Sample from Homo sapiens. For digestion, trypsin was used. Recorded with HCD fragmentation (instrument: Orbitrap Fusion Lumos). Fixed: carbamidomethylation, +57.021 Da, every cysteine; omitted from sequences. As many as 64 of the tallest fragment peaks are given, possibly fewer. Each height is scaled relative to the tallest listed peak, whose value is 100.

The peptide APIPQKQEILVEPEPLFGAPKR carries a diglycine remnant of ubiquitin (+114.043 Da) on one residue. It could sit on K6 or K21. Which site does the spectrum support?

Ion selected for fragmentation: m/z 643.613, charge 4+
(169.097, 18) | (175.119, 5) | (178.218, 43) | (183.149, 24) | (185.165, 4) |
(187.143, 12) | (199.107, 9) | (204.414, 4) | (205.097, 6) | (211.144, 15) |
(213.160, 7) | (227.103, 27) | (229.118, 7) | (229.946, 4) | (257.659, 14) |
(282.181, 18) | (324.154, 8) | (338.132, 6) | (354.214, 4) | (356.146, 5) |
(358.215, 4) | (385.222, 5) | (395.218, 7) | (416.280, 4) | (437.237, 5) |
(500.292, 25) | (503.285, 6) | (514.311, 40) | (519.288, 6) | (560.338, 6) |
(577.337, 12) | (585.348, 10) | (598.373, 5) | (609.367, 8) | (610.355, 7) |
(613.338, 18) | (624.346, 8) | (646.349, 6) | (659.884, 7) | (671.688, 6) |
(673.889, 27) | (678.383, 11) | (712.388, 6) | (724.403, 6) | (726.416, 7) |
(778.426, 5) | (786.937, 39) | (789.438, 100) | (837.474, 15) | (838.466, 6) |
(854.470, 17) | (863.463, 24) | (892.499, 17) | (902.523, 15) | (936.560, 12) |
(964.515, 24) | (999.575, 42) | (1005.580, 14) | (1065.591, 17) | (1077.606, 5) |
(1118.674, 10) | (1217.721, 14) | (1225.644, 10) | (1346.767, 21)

The site turns out to be K21: APIPQKQEILVEPEPLFGAPK[+114.0429]R. It is K21, and not K6, that fits y3 at 514.311, y6 at 789.438 and y8 at 999.575.

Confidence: 0.99
Peaks accounted for: 175.119: y1 +R | 514.311: y3 +PK[+114.0429] | 257.659: y3^2+ | 585.348: y4 +A | 789.438: y6 +FG | 395.218: y6^2+ | 902.523: y7 +L | 999.575: y8 +P | 500.292: y8^2+ | 613.338: y10^2+ +PE | 646.349: y16^3+ | 169.097: b2 +AP | 282.181: b3 +I | 892.499: b8 | 1005.580: b9 +I | 503.285: b9^2+ | 1118.674: b10 +L | 1217.721: b11 +V | 609.367: b11^2+ | 1346.767: b12 +E | 673.889: b12^2+ | 786.937: b14^2+ +PE | 778.426: b14-NH3^2+ | 183.149: internal-PI-CO | 185.165: internal-LV-CO | 199.107: internal-EP-CO | 205.097: internal-FG | 211.144: internal-PI | 213.160: internal-LV | 227.103: internal-EP | 229.118: internal-VE | 324.154: internal-PEP | 354.214: internal-PQK | 356.146: internal-EPE | 358.215: internal-PLF | 385.222: internal-QKQ | 437.237: internal-PEPL | 724.403: internal-PQKQEI